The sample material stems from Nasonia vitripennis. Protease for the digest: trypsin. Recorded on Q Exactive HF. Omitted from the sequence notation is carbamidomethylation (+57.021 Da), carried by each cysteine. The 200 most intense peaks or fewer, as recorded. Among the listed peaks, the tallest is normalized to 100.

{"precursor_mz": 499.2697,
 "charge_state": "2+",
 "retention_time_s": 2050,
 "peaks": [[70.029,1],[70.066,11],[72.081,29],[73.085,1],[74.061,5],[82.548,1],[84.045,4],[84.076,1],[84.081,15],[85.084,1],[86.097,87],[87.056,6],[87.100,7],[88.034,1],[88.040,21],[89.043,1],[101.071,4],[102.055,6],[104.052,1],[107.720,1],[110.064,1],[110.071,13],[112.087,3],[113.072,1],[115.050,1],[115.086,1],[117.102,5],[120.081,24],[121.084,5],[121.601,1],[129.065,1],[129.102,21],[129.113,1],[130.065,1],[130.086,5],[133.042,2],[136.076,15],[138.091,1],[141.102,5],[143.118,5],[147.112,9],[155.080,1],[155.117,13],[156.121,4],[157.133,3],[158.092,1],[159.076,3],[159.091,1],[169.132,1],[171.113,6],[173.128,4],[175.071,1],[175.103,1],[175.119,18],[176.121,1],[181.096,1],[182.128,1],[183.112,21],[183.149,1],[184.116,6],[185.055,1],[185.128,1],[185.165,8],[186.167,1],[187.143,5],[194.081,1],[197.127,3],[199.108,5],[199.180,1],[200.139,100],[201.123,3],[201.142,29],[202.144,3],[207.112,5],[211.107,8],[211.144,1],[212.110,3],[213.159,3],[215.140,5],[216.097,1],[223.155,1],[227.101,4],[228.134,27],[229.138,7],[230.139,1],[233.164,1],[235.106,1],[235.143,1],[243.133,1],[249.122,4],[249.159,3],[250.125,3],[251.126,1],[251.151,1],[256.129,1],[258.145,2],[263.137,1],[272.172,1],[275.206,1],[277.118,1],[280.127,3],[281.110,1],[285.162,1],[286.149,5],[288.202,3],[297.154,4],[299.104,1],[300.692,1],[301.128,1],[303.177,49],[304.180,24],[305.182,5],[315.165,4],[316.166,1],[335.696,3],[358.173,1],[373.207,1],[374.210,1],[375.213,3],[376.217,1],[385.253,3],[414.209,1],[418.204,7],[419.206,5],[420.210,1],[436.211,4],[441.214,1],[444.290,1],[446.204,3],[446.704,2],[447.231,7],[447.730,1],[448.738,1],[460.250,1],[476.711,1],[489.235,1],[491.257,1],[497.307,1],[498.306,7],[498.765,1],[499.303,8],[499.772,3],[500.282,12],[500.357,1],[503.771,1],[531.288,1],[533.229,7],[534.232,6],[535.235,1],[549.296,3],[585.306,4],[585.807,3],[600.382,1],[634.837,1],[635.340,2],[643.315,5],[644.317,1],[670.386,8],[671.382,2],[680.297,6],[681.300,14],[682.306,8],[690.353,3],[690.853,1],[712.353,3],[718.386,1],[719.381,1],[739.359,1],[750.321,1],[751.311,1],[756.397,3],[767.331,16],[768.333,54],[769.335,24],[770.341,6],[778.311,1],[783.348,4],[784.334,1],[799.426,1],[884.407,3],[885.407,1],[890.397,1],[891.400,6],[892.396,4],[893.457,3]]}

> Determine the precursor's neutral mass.
(m/z − 1.00728) × 2 = 996.525 Da.

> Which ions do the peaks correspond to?
y1+ +R 175.119; y2+ +L 288.202; y4+ +GV 444.290; y6+ +PE 670.386; y6++ 335.696; y7+ +E 799.426; b2+ +TP 199.108; y1-NH3+ 158.092; b2-H2O+ 181.096; a1+ 74.061; a2+ 171.113; Imm-P 70.066; Imm-V 72.081; Imm-E-H2O 84.045; Imm-L/I 86.097; Imm-E 102.055; Imm-R-NH3 112.087; Imm-R 129.113; Imm-V M+1 73.085; Imm-L/I M+1 87.100; y1+ M+1 176.121

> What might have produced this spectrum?
* TPEPEGVLR (0.90)
Another precursor seems to contribute: NLSFDDQR, charge 2, m/z 497.73; its peaks: b2+ 228.134; y2+ 303.177; b3+ 315.165; y3+ 418.204; y4+ 533.229; y5+ 680.297; y6+ 767.331